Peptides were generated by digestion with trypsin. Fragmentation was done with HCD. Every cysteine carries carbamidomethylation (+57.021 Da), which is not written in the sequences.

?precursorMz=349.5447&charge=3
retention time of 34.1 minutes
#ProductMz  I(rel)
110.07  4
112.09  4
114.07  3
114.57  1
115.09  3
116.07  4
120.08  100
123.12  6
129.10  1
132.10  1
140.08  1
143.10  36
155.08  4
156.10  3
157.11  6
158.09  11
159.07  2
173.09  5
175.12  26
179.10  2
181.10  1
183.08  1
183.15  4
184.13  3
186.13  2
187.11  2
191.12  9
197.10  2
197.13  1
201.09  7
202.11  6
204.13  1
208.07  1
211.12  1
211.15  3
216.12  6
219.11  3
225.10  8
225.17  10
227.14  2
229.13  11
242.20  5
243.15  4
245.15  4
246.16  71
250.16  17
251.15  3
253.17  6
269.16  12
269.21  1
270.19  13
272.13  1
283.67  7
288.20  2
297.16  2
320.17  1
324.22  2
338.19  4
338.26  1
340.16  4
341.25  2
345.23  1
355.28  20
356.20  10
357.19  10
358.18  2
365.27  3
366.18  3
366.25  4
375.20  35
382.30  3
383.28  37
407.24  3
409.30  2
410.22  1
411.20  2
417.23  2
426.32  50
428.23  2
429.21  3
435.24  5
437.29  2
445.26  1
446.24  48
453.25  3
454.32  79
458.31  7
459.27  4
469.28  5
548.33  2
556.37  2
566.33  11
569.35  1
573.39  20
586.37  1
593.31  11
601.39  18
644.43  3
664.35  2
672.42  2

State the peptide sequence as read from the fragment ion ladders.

The precursor at m/z 349.5447, charge 3+, has a neutral mass of 1045.612 Da.

We read the y series from the C-terminus, starting from water plus a proton (19.018):
y1 175.12: +156.10 = R
y2 246.16: +71.04 = A
y3 375.20: +129.04 = E
y4 446.24: +71.04 = A
y5 593.31: +147.07 = F
y6 664.35: +71.04 = A
Subtract the last y ion from the whole peptide (MH+): 382.27 = unidentified residues

b ladder from the N-terminus, baseline proton = 1.007:
b2 270.19: +269.18 = perhaps L/I + R (order unknown)
b3 383.28: +113.09 = L/I
b4 454.32: +71.04 = A
b5 601.39: +147.07 = F
b6 672.42: +71.03 = A
What is left from the last b ion to MH+ less water: 356.19 = unidentified residues

These singly charged ions give only part of the sequence: [269.18 Da]LAFAEAR. L stands for leucine or isoleucine, which have the same mass.

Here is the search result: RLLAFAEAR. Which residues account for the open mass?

RL weighs 269.185, for the gap of 269.18.
Peptide mass: 1045.603 Da (calculated).

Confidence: very strong, 99%
Annotated peaks:
* 175.12 = y1
* 246.16 = y2
* 375.20 = y3
* 446.24 = y4
* 593.31 = y5
* 297.16 = y5^2
* 664.35 = y6
* 270.19 = b2
* 383.28 = b3
* 454.32 = b4
* 601.39 = b5
* 672.42 = b6
* 157.11 = y1-H2O
* 158.09 = y1-NH3
* 229.13 = y2-NH3
* 357.19 = y3-H2O
* 179.10 = y3-H2O^2
* 428.23 = y4-H2O
* 429.21 = y4-NH3
* 253.17 = b2-NH3
* 365.27 = b3-H2O
* 366.25 = b3-NH3
* 437.29 = b4-NH3
* 242.20 = a2
* 355.28 = a3
* 426.32 = a4
* 573.39 = a5
* 644.43 = a6
* 173.09 = internal-AE-CO
* 183.08 = internal-AE-H2O
* 191.12 = internal-AF-CO
* 201.09 = internal-AE
* 219.11 = internal-AF
* 272.13 = internal-AEA
* 112.09 = immonium R-NH3
* 120.08 = immonium F